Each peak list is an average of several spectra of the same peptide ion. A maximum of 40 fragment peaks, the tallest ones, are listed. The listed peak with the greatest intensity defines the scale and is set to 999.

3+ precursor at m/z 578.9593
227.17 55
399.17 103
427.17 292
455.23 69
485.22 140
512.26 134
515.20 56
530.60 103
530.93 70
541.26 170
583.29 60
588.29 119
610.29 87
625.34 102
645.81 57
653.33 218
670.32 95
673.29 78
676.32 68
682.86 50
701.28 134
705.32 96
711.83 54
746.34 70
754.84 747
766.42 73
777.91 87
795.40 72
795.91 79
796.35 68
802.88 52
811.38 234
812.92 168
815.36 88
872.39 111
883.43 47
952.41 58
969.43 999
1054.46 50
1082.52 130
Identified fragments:
227.17,b2
427.17,int SMAH
455.23,y3
485.22,y8²⁺
515.20,int PSDSQ
541.26,y14³⁺
583.29,y4
610.29,y10²⁺
625.34,a6
645.81,y11²⁺
653.33,b6
670.32,y5
701.28,int PSDSQW
754.84,y13²⁺
766.42,b7
811.38,y14²⁺
969.43,y8
1082.52,y9
Peptide: IISMAHIPSDSQWLH
Posterior probability: 0.99
Calculated mass: 1733.8559 Da
Matched intensity: 67%
Backbone bonds with an ion: 9 of 14

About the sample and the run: Taxonomy: Zea mays. Fragmentation was done with CID.